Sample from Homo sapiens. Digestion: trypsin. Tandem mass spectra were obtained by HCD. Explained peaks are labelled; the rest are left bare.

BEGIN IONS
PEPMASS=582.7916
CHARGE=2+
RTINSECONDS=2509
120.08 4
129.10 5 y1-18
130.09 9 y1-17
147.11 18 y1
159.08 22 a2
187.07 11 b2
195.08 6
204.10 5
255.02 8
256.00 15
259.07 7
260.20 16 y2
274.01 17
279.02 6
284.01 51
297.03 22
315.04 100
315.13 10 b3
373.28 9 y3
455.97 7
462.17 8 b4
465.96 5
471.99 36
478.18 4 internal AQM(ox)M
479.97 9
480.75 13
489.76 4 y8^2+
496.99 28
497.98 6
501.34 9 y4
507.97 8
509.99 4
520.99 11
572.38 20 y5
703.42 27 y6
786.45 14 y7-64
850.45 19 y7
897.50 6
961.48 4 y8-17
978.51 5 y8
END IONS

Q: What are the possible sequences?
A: DAQM(ox)MAQILK
Match confidence: 99%

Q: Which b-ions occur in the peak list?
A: b2, b3 and b4.

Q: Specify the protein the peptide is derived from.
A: Transcription initiation factor TFIID subunit 9 (TAF9, Q16594), residues 15 to 24.

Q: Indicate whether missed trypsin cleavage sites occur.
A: Zero.

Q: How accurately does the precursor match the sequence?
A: Error +0.7 ppm vs. calculated m/z 582.7912.